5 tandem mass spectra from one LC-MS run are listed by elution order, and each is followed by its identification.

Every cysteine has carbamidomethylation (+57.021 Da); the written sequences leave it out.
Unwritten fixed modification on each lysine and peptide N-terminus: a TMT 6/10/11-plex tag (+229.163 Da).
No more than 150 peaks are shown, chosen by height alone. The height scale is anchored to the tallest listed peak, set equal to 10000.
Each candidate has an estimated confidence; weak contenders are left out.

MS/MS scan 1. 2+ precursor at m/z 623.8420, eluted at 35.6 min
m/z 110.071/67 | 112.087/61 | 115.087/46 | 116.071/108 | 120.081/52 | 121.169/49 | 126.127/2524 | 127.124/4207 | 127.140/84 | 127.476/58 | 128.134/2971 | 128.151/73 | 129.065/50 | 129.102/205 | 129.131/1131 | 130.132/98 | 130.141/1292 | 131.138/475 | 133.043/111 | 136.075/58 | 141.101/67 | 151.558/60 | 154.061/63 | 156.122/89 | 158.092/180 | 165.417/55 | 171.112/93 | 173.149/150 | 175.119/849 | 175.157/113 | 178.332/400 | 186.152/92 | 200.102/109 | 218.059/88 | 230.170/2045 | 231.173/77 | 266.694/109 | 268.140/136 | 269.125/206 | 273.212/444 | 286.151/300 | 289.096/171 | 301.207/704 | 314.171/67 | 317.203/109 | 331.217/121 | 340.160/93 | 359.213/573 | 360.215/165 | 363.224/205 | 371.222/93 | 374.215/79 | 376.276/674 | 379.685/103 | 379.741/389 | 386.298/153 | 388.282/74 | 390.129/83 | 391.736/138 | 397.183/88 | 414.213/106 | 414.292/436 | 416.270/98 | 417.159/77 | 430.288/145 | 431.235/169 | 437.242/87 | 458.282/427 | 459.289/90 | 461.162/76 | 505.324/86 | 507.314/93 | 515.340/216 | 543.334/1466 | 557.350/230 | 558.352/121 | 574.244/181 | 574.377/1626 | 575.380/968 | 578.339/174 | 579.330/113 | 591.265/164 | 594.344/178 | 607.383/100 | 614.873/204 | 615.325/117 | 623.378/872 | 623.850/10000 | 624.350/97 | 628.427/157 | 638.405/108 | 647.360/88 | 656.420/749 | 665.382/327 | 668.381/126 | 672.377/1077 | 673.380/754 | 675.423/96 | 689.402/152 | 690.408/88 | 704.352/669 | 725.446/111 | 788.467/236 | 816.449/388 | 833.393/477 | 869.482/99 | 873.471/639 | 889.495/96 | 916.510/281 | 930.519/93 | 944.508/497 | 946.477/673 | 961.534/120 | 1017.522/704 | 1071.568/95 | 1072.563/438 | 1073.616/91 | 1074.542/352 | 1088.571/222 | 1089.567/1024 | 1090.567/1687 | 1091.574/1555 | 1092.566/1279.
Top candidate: ALEICGAQR (prob. 0.99)
Peak assignments: 175.12 y1 | 374.22 y3 | 431.24 y4 | 591.27 y5 | 704.35 y6 | 833.39 y7 | 946.48 y8 | 301.21 b1 | 414.29 b2 | 543.33 b3 | 656.42 b4 | 816.45 b5 | 873.47 b6 | 944.51 b7 | 1072.56 b8 | 158.09 y1-NH3 | 286.15 y2-NH3 | 414.21 y4-NH3 | 574.24 y5-NH3 | 638.41 b4-H2O | 273.21 a1 | 386.30 a2 | 515.34 a3 | 628.43 a4 | 916.51 a7 | 615.33 precursor-NH3++ | 289.10 internal CGA | 112.09 imm R-NH3 | 133.04 imm C(cam) | 230.17 cleaved tag | 126.13 reporter ion | 127.12 reporter ion | 128.13 reporter ion | 129.13 reporter ion | 130.13 reporter ion | 130.14 reporter ion | 131.14 reporter ion | 231.17 cleaved tag isotope

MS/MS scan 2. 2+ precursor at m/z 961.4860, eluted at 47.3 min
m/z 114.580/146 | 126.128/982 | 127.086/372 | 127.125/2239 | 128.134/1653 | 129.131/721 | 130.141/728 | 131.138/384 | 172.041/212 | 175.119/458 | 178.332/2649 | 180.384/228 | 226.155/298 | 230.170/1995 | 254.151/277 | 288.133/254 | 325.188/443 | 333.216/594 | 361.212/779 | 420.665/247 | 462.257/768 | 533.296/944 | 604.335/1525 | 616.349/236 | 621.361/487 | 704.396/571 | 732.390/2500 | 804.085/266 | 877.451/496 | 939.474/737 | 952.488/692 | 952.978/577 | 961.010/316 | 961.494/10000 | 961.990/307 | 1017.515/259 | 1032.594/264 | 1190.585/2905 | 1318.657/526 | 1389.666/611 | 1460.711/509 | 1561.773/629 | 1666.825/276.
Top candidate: MTAAQPSETTVGNMVR (prob. 0.90)
Peak assignments: 175.12 y1 | 877.45 y8 | 1190.59 y11 | 1318.66 y12 | 1389.67 y13 | 1460.71 y14 | 1561.77 y15 | 361.21 b1 | 462.26 b2 | 533.30 b3 | 604.34 b4 | 732.39 b5 | 333.22 a1 | 704.40 a5 | 952.49 precursor-H2O++ | 952.98 precursor-NH3++ | 961.49 precursor++ | 230.17 cleaved tag | 126.13 reporter ion | 127.13 reporter ion | 128.13 reporter ion | 129.13 reporter ion | 130.14 reporter ion | 131.14 reporter ion | 961.99 precursor++ isotope

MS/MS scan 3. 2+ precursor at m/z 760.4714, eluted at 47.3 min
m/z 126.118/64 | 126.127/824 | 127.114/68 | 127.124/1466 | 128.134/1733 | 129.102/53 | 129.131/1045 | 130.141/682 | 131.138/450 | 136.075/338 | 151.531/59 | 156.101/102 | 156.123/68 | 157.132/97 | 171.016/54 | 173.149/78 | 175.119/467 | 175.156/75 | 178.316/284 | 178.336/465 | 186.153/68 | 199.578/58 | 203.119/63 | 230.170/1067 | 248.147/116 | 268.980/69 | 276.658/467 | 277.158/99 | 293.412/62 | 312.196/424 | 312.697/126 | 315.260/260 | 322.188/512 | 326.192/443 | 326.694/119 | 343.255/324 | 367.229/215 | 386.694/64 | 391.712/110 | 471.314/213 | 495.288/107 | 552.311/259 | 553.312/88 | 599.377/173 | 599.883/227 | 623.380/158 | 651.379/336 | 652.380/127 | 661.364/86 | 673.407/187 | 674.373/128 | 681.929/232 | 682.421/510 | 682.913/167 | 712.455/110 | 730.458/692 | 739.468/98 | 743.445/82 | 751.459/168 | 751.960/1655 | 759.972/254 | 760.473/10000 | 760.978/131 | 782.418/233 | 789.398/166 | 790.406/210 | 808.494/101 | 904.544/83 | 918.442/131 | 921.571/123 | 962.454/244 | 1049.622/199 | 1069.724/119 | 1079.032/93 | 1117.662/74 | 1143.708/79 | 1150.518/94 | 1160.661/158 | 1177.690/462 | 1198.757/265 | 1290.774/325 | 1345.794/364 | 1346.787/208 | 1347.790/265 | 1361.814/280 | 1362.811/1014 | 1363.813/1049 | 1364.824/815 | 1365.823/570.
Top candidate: LQQLKEFR (prob. 0.99)
Peak assignments: 175.12 y1 | 322.19 y2 | 808.49 y4 | 921.57 y5 | 1049.62 y6 | 1177.69 y7 | 343.26 b1 | 471.31 b2 | 599.38 b3 | 712.46 b4 | 1069.72 b5 | 1198.76 b6 | 599.88 b6++ | 673.41 b7++ | 904.54 y5-NH3 | 1160.66 y7-NH3 | 315.26 a1 | 751.46 precursor-H2O++ | 751.96 precursor-NH3++ | 760.47 precursor++ | 230.17 cleaved tag | 126.12 reporter ion | 126.13 reporter ion | 127.12 reporter ion | 128.13 reporter ion | 129.13 reporter ion | 130.14 reporter ion | 131.14 reporter ion | 760.98 precursor++ isotope

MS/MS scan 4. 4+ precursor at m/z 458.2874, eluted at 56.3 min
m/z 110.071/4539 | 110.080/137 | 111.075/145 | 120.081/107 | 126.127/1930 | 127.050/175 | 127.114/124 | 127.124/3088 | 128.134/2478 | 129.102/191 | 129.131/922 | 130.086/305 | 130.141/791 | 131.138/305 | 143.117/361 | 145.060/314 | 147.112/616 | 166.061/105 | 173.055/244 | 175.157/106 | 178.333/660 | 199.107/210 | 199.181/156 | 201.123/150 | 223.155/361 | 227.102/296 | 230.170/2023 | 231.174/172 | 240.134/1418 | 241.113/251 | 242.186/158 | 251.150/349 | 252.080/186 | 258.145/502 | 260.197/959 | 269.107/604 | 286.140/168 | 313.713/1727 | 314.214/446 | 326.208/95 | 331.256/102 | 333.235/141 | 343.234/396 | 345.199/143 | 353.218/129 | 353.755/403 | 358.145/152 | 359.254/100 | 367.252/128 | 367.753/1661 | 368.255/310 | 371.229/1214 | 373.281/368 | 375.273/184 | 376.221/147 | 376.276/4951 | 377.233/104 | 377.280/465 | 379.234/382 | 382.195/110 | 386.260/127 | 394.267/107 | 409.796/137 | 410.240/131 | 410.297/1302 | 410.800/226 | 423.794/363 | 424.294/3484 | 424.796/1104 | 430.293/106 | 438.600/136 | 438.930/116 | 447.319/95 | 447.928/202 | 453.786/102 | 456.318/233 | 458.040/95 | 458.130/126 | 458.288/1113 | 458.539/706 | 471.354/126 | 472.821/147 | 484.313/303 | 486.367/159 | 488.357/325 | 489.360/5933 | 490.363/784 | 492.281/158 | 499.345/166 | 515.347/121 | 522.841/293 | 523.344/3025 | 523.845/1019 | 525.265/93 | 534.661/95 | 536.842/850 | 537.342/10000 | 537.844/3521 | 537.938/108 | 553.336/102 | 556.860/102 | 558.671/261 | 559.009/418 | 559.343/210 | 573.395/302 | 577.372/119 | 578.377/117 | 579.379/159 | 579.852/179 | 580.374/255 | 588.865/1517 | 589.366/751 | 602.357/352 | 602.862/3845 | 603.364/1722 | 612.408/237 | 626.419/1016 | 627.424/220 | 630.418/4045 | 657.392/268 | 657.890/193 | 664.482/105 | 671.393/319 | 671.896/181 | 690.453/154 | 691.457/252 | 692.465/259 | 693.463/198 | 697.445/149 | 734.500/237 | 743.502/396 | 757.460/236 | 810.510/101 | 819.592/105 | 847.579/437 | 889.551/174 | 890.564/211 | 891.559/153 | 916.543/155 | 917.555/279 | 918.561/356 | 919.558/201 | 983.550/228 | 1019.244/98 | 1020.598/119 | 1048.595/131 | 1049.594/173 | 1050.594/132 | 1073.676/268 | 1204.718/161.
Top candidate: FKIPEMHLK (prob. 0.99)
Peak assignments: 376.28 y1 | 489.36 y2 | 626.42 y3 | 313.71 y3++ | 757.46 y4 | 379.23 y4++ | 983.55 y6 | 492.28 y6++ | 734.50 b2 | 367.75 b2++ | 847.58 b3 | 424.29 b3++ | 472.82 b4++ | 1073.68 b5 | 537.34 b5++ | 1204.72 b6 | 602.86 b6++ | 671.39 b7++ | 447.93 b7+++ | 359.25 y1-NH3 | 819.59 a3 | 453.79 precursor-H2O++++ | 458.29 precursor++++ | 199.11 internal PE-CO | 223.16 internal HL-CO | 227.10 internal PE | 241.11 internal MH-CO | 251.15 internal HL | 269.11 internal MH | 358.15 internal PEM | 697.45 internal KIPE | 110.07 imm H | 120.08 imm F | 230.17 cleaved tag | 126.13 reporter ion | 127.12 reporter ion | 128.13 reporter ion | 129.13 reporter ion | 130.14 reporter ion | 131.14 reporter ion | 111.08 imm H isotope | 231.17 cleaved tag isotope | 314.21 y3++ isotope | 368.26 b2++ isotope | 377.28 y1 isotope | 424.80 b3++ isotope | 458.54 precursor++++ isotope | 490.36 y2 isotope | 537.84 b5++ isotope | 603.36 b6++ isotope | 627.42 y3 isotope | 671.90 b7++ isotope

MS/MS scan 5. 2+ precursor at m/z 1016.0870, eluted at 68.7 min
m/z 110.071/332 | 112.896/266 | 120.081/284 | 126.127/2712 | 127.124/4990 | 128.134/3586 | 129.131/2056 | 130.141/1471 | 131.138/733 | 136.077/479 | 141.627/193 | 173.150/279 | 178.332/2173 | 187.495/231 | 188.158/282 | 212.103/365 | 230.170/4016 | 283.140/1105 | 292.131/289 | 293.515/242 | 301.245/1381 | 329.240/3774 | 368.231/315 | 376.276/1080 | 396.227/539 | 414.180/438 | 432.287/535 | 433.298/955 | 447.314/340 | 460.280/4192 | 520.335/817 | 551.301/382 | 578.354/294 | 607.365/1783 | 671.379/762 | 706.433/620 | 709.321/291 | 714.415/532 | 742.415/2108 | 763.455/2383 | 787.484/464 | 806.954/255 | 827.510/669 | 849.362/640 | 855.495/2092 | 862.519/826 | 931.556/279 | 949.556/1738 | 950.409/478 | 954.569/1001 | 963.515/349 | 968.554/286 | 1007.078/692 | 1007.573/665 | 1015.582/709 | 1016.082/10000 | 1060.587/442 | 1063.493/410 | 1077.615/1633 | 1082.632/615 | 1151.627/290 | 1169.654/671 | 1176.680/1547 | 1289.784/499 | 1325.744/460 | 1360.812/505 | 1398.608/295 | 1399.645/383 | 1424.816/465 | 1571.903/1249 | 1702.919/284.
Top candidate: VMPNAIVQSVGVSSGK (prob. 0.99)
Peak assignments: 376.28 y1 | 433.30 y2 | 520.34 y3 | 607.37 y4 | 706.43 y5 | 763.46 y6 | 862.52 y7 | 949.56 y8 | 1077.62 y9 | 1176.68 y10 | 1289.78 y11 | 1360.81 y12 | 1571.90 y14 | 1702.92 y15 | 329.24 b1 | 460.28 b2 | 671.38 b4 | 742.42 b5 | 855.50 b6 | 954.57 b7 | 1082.63 b8 | 1169.65 b9 | 1325.74 b11 | 1424.82 b12 | 931.56 y8-H2O | 1060.59 y9-NH3 | 301.25 a1 | 432.29 a2 | 714.42 a5 | 827.51 a6 | 1007.08 precursor-H2O++ | 212.10 internal PN | 283.14 internal PNA | 396.23 internal PNAI | 414.18 internal MPNA | 230.17 cleaved tag | 126.13 reporter ion | 127.12 reporter ion | 128.13 reporter ion | 129.13 reporter ion | 130.14 reporter ion | 131.14 reporter ion | 1007.57 precursor-H2O++ isotope

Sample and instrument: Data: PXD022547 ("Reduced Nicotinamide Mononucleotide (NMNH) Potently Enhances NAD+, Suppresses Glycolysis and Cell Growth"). The sample analysed here came from Homo sapiens. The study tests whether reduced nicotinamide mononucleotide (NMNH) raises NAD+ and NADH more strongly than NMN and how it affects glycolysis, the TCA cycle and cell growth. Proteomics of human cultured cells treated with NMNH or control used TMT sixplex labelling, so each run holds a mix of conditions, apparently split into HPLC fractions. Recorded for this sample: material: cultured cells. Proteins were cut into peptides with trypsin. Run on Orbitrap Fusion Lumos, fragmented with HCD.